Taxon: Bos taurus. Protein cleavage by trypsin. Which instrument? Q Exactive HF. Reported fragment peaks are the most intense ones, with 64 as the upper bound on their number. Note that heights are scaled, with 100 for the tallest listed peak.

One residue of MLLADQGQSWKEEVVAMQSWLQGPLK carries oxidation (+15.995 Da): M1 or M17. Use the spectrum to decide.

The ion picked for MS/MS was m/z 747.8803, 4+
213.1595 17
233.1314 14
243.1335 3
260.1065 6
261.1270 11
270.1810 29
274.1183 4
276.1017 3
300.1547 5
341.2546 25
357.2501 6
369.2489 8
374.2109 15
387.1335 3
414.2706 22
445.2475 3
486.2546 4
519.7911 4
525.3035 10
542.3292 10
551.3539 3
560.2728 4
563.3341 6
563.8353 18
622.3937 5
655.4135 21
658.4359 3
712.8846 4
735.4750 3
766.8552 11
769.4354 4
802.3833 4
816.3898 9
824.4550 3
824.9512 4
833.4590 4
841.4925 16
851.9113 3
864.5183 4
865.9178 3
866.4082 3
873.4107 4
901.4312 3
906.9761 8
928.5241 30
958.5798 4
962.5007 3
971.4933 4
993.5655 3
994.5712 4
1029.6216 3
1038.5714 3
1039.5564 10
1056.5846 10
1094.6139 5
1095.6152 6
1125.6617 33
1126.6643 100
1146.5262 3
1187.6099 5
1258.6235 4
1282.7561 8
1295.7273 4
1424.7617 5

The observation of b2 at 261.1270, b3 at 374.2109 and b13(2+) at 766.8552 is consistent with M1 and inconsistent with M17. Localized to M1: M(ox)LLADQGQSWKEEVVAMQSWLQGPLK.

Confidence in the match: firm
Fragment matches:
233.1314 a2
261.1270 b2
270.1810 internal VVA
357.2501 y3
374.2109 b3
414.2706 y4
445.2475 b4
486.2546 internal KEEV
519.7911 y9-H2O(2+)
525.3035 y5-NH3
542.3292 y5
560.2728 b5
655.4135 y6
766.8552 b13(2+)
816.3898 b14(2+)
841.4925 y7
865.9178 b15(2+)
873.4107 b8
928.5241 y8
1038.5714 y9-H2O
1039.5564 y9-NH3
1056.5846 y9
1146.5262 b10
Probable co-eluting peptide: ADLEM(ox)QIESLTEELAYLKK (3+, m/z 747.38): b3 300.1547, y4 551.3539, y5 622.3937, y6 735.4750, y7 864.5183, y8 993.5655, y9 1094.6139